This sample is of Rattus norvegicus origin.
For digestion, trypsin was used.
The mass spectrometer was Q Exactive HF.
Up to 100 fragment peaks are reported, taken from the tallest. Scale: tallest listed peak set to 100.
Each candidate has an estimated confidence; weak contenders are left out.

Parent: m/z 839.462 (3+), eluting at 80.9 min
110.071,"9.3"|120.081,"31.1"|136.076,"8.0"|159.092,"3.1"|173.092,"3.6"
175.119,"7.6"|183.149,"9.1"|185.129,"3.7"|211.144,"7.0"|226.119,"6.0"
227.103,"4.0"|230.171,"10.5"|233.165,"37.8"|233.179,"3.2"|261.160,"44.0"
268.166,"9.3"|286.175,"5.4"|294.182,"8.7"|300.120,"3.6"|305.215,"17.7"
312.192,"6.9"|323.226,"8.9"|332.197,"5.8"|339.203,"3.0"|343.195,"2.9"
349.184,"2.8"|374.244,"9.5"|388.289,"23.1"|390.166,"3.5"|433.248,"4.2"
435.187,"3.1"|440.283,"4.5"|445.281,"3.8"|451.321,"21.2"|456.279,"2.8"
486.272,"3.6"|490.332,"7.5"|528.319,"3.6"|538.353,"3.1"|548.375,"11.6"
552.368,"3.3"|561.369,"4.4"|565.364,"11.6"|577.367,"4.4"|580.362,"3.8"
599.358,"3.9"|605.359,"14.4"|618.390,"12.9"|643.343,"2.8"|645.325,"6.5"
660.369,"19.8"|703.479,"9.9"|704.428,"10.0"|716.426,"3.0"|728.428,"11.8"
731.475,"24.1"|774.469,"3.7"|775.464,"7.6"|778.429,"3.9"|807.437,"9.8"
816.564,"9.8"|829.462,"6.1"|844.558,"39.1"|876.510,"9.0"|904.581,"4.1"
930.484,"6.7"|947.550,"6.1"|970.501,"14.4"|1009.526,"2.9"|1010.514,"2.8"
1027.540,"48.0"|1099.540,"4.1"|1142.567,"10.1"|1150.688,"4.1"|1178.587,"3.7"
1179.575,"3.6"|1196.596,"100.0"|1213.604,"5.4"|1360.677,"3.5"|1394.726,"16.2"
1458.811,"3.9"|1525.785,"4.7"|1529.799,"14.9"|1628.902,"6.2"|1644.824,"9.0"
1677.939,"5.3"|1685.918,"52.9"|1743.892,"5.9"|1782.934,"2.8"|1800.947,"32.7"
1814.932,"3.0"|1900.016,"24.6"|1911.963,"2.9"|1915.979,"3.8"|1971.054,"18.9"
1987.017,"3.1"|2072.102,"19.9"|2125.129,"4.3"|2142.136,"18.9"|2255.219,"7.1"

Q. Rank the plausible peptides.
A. LFIATAVDGK[TMTpro]PEYFPTISSR (0.99)

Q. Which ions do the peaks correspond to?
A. imm. F at 120.081; imm. Y at 136.076; internal AT at 173.092; y1 at 175.119; internal IA at 185.129; internal PE at 227.103; a2 at 233.165; b2 at 261.160; internal IAT-H2O at 268.166; internal IAT at 286.175; internal PTI-H2O at 294.182; cleaved tag at 305.215; internal PTI at 312.192; internal FIA at 332.197; internal ATAV at 343.195; y3 at 349.184; b3 at 374.244; internal PEY at 390.166; internal FIAT at 433.248; b4 at 445.281; internal GK[TMTpro] at 490.332; b5-H2O at 528.319; b6-H2O at 599.358; internal DGK[TMTpro] at 605.359; y6-NH3 at 643.343; y6 at 660.369; internal VDGK[TMTpro] at 704.428; internal GK[TMTpro]PE at 716.426; y7 at 807.437; y8 at 970.501; y16-H2O^2 at 1027.540; y9 at 1099.540; y10-H2O at 1178.587; y10-NH3 at 1179.575; y10 at 1196.596; y11 at 1628.902; y12 at 1685.918; y13-H2O at 1782.934; y13 at 1800.947; y14 at 1900.016; y15 at 1971.054; y16 at 2072.102; y17-H2O at 2125.129; b18 at 2255.219

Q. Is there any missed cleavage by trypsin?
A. No missed cleavages.

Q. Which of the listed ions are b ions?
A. b2, b3, b4 and b18.

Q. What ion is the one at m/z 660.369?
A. Identity of m/z 660.369: y6 - the last 6 residues (PTISSR), charge 1+.

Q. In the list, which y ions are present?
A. y1, y3, y6, y7, y8, y9, y10, y11, y12, y13, y14, y15 and y16.